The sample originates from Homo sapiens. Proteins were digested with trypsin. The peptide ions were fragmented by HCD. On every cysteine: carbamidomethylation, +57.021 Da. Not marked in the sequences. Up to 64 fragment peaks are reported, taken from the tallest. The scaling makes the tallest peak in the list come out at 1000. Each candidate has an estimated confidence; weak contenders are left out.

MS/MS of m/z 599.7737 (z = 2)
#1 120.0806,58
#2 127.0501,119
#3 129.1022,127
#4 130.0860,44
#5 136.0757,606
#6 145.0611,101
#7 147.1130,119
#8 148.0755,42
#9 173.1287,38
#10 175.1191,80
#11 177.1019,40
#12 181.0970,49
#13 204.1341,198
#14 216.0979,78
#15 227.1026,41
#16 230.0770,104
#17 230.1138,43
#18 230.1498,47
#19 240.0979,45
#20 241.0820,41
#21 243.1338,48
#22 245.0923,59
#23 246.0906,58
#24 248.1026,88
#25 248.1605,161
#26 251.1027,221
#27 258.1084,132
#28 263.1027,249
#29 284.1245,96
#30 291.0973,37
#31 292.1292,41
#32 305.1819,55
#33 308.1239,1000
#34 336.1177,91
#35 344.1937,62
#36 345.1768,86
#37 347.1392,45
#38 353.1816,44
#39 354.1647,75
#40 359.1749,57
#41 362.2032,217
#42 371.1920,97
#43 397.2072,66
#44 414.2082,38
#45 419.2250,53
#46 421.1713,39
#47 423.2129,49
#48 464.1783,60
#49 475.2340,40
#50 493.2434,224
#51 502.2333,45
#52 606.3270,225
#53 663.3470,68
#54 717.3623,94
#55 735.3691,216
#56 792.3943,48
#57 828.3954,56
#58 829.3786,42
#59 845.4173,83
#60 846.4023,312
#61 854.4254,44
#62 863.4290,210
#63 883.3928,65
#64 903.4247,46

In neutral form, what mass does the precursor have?
Subtract 1.00728 from the m/z and multiply the result by 2: 1197.533 Da.

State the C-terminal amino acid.
Lysine (K)

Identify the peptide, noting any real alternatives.
[+43.0058]-EYQELMNTK
Confidence in the match: high

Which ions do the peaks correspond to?
308.1239	a2
136.0757	imm Y
846.4023	y7-NH3
606.3270	y5
493.2434	y4
362.2032	y3
735.3691	y6
863.4290	y7
248.1605	y2
258.1084	int(QE)
129.1022	y1-H2O
147.1130	y1
145.0611	a1
371.1920	int(QEL)
717.3623	y6-H2O
336.1177	b2
345.1768	y3-NH3
845.4173	y7-H2O
216.0979	int(NT)
344.1937	y3-H2O
464.1783	b3
246.0906	int(MN)
359.1749	int(LMN)
423.2129	y7-H2O++
243.1338	int(EL)
230.1498	y2-H2O
502.2333	int(QELM)
347.1392	int(MNT)
240.0979	int(QE-H2O)
353.1816	int(QEL-H2O)
130.0860	y1-NH3
230.1138	int(QE-CO)
292.1292	int(YQ)
475.2340	y4-H2O
421.1713	int(YQE)

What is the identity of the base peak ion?
Ion: a2. m/z: 308.1239. Corresponds to the first 2 residues (EY), charge 1+, minus CO.